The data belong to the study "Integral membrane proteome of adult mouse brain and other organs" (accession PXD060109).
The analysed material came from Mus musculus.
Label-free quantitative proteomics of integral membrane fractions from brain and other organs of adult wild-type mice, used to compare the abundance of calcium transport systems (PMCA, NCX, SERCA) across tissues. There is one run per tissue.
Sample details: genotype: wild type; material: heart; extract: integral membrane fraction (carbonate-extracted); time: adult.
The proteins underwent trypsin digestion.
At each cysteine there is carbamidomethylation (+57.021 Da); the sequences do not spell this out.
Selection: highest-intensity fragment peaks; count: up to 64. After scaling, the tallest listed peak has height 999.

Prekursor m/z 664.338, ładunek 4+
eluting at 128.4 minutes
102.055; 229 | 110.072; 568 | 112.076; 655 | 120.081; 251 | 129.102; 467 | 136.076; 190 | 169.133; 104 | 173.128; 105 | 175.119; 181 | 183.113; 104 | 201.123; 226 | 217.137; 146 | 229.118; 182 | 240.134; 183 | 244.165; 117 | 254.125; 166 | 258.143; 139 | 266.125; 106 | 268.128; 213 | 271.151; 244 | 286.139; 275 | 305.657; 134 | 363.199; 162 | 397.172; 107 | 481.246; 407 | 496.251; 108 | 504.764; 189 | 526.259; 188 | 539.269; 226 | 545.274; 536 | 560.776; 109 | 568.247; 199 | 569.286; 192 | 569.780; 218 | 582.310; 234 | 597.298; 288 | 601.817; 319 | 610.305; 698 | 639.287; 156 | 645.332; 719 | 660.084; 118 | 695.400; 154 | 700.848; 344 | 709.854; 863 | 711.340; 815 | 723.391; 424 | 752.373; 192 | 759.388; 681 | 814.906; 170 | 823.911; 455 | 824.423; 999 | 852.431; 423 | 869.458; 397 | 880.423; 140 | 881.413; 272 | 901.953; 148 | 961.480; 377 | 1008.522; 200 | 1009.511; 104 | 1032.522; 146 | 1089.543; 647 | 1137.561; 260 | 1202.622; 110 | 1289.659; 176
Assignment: NRPGNALEK[Formyl]EVESIGAHLNAYSTR
Estimated probability: 90%
Alternative assignments: none in contention
Mods: formylation on K9
Formula: C112H180N36O39
Calculated mass: 2653.3208 Da
Backbone bonds with an ion: 19 of 23
Taxon: Mus musculus
Precursor neutral mass: 2653.323 Da
Fragment ions: y1 = 175.12, y3 = 363.20, y4 = 526.26, y5 = 597.30, y6 = 711.34, y7 = 824.42, y8 = 961.48, y8(2+) = 481.25, y9 = 1032.52, y10 = 1089.54, y10(2+) = 545.27, y11 = 1202.62, y11(2+) = 601.82, y12 = 1289.66, y12(2+) = 645.33, y13(2+) = 709.85, y14(2+) = 759.39, y15(2+) = 823.91, y16(2+) = 901.95, b2 = 271.15, b5 = 539.27, b6 = 610.31, b6(2+) = 305.66, b7 = 723.39, b8 = 852.43, b9 = 1008.52, b9(2+) = 504.76, b10 = 1137.56, b10(2+) = 569.29, y13-H2O(2+) = 700.85, y15-H2O(2+) = 814.91, b2-NH3 = 254.13, b9-NH3(2+) = 496.25, b10-NH3(2+) = 560.78, a6 = 582.31, precursor-NH3(4+) = 660.08, int(SI-CO) = 173.13, int(SI-H2O) = 183.11, int(SI) = 201.12, int(EV) = 229.12, int(SIG-H2O) = 240.13, int(SIG) = 258.14, int(GAH) = 266.13, int(EK[Formyl]-H2O) = 268.13, int(EK[Formyl]) = 286.14, E immonium = 102.06, H immonium = 110.07, Y immonium = 136.08